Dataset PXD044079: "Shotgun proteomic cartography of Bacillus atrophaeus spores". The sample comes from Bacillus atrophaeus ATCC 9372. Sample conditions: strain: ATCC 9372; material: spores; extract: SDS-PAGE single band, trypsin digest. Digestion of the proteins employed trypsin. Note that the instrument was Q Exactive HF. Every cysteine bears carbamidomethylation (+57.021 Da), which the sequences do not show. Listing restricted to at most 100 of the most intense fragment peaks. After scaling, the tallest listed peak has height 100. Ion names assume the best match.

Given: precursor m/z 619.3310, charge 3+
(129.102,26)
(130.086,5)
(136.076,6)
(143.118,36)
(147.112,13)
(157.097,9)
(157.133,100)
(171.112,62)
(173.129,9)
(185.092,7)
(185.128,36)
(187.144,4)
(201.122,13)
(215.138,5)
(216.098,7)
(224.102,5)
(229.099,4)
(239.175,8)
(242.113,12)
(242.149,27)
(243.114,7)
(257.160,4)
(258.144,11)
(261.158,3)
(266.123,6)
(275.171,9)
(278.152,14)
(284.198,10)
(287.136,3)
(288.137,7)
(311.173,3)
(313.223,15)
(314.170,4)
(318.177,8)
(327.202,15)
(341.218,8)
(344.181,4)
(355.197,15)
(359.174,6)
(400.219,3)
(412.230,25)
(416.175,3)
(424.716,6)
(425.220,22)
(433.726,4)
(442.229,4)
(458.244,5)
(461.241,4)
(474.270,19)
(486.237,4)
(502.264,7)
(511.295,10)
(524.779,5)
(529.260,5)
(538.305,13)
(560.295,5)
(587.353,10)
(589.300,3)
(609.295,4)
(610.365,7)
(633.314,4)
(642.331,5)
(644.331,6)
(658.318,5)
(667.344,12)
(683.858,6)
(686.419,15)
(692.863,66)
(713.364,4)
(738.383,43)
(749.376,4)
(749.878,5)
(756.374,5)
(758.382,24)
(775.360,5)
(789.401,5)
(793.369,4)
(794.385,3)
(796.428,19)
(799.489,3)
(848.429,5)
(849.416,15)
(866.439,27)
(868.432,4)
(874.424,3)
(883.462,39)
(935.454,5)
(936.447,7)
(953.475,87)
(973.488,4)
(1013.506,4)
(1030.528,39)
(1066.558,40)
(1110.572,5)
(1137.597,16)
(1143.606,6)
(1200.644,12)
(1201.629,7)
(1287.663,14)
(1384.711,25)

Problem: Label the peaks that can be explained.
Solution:
y1 147.112
y2 275.171
y3 412.230
y4 511.295
y5 610.365
y7 796.428
y8 883.462
y8^2 442.229
y9 1030.528
y10 1143.606
y11 1200.644
y12 1287.663
y12^2 644.331
y13 1384.711
y13^2 692.863
y14^2 758.382
b2 185.128
b3 242.149
b4 341.218
b8 713.364
y1-18 129.102
y1-17 130.086
y2-18 257.160
y2-17 258.144
y8-17 866.439
y9-17 1013.506
y13-18^2 683.858
y14-18^2 749.376
a2 157.133
a4 313.223
internal IG-28 143.118
internal GV 157.097
internal IG 171.112
internal PS 185.092
internal PSG-18 224.102
internal MP 229.099
internal PSG 242.113
internal LF 261.158
internal HQ 266.123
internal GVM 288.137
internal PSGL 355.197
internal PSGLF 502.264
internal PSGLFS 589.300
y14-18^2 M+1 749.878

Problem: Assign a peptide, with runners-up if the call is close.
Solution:
1) AIGVMPSGLFSGEVVHQK (confidence 0.99)
Probably co-isolated: ITEIANNAGATIVIGVGGGK [z=3] - b2 215.138, y4 318.177, b3 344.181, y7 587.353, y8 686.419